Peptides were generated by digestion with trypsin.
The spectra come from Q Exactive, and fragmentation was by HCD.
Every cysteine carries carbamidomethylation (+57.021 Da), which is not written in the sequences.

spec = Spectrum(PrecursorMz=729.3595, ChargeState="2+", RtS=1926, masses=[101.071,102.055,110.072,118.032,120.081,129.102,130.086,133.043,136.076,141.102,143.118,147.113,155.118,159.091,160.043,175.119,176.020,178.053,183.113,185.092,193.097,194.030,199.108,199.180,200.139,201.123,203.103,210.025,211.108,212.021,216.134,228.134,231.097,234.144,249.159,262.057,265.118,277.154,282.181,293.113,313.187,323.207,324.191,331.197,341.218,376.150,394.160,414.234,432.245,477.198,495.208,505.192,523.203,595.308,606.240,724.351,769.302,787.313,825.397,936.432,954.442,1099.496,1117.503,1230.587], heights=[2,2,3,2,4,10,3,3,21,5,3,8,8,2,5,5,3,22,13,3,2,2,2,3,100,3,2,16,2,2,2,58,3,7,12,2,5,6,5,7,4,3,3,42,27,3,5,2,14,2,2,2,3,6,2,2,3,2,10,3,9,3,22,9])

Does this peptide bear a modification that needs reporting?
Nope.

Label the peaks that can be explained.
147.113 y_1+
234.144 y_2+
331.197 y_3+
432.245 y_4+
595.308 y_5+
724.351 y_6+
825.397 y_7+
954.442 y_8+
1117.503 y_9+
1230.587 y_10+
228.134 b_2+
341.218 b_3+
129.102 y_1-H2O+
130.086 y_1-NH3+
216.134 y_2-H2O+
313.187 y_3-H2O+
414.234 y_4-H2O+
936.432 y_8-H2O+
1099.496 y_9-H2O+
211.108 b_2-NH3+
323.207 b_3-H2O+
324.191 b_3-NH3+
200.139 a_2+
185.092 int(PS)
199.108 int(TP)
203.103 int(ET-CO)
231.097 int(ET)
249.159 int(IY-CO)
265.118 int(YT)
277.154 int(IY)
293.113 int(YE)
376.150 int(YET-H2O)
394.160 int(YET)
495.208 int(TEYT)
523.203 int(YETE)
102.055 immonium E
136.076 immonium Y

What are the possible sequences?
NLIYETEYTPSK
Chance of being right: 0.99